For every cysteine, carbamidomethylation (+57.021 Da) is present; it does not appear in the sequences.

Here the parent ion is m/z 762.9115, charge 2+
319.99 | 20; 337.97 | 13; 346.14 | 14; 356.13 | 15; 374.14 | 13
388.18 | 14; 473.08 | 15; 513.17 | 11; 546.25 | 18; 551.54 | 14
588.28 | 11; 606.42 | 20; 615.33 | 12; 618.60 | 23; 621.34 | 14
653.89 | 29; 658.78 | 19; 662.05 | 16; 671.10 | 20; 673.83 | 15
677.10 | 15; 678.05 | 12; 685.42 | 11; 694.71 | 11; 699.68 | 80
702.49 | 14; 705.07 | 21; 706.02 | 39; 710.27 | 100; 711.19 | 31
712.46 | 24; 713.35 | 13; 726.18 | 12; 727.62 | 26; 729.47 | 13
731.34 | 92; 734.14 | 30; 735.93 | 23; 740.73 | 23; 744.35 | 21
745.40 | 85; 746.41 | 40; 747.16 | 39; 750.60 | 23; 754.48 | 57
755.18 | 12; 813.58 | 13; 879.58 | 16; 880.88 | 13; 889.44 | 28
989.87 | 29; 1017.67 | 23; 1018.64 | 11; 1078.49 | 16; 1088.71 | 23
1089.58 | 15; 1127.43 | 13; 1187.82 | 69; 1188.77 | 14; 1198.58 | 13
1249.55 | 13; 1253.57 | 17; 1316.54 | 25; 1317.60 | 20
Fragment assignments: y4 at 546.25 | y12++ at 694.71 | y7 at 889.44 | y8 at 1017.67 | y8 isotope at 1018.64 | y9 at 1088.71 | y9 isotope at 1089.58 | y10 at 1187.82 | y10 isotope at 1188.77
ID: HAEVAKIVMQENR, probability 99%
Chemical formula: C64H109N21O20S; Monoisotopic mass: 1523.7878 Da; Precursor mass error: +13.5 ppm; Share of listed intensity explained: 14%; Bonds covered: 6 of 12; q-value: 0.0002; Order not shown by the fragments: A2-E3, I7-M9, Q10-R13

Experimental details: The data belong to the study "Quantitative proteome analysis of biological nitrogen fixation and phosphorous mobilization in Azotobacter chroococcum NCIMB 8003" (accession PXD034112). Sample details: organism: Azotobacter chroococcum; strain: NCIMB 8003; material: cells. Protein cleavage by trypsin. Instrument: Orbitrap Fusion, CID. Low-resolution MS/MS; allow 0.5 m/z on fragment masses.